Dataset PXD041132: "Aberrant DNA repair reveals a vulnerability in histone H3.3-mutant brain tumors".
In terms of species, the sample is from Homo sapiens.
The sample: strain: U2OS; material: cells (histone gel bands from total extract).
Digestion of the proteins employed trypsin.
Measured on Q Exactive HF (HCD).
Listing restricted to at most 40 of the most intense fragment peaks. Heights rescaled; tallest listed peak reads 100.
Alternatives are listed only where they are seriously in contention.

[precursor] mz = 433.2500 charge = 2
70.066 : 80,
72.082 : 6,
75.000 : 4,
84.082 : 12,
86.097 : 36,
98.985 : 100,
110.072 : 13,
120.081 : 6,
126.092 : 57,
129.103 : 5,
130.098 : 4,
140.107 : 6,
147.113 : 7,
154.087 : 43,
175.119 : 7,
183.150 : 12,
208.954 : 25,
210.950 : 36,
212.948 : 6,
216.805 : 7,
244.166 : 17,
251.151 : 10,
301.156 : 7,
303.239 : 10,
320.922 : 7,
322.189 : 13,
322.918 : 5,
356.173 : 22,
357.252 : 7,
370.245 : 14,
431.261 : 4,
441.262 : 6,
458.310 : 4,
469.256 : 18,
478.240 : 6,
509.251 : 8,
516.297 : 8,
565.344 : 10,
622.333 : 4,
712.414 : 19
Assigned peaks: y1 +K (147.113); y2 +P (244.166); y3 +I (357.252); b4 (509.251); b5 +I (622.333); y1-H2O (129.103); Imm-P (70.066); Imm-K-NH3 (84.082); Imm-L/I (86.097); Imm-H (110.072)
Peptide matches:
1) SRQHIPK - favoured, 75%
2) something unlisted - outside chance, 25%
Observed mass: 864.485 Da